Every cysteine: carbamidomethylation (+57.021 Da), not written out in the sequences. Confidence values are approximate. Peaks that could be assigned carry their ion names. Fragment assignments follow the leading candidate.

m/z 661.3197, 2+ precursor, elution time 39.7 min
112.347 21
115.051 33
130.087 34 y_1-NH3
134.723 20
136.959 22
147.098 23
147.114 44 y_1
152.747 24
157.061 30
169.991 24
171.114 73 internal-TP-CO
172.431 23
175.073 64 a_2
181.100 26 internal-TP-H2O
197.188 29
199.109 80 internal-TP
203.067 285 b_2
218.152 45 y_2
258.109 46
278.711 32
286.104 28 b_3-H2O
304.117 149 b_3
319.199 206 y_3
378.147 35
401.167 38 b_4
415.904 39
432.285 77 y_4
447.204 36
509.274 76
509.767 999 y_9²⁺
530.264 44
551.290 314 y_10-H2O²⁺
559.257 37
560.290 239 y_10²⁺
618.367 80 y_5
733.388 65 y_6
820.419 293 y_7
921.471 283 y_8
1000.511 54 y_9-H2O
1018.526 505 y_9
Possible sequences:
1) SDTPTSN[+0.9840]WLTAK	0.99
Chemical formula: C57H88N14O22; Matched intensity: 87%; Order taken from the database: S1-D2

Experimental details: The sample under study is from Homo sapiens. The peptides come from proteins digested with trypsin. Fragmentation method: HCD.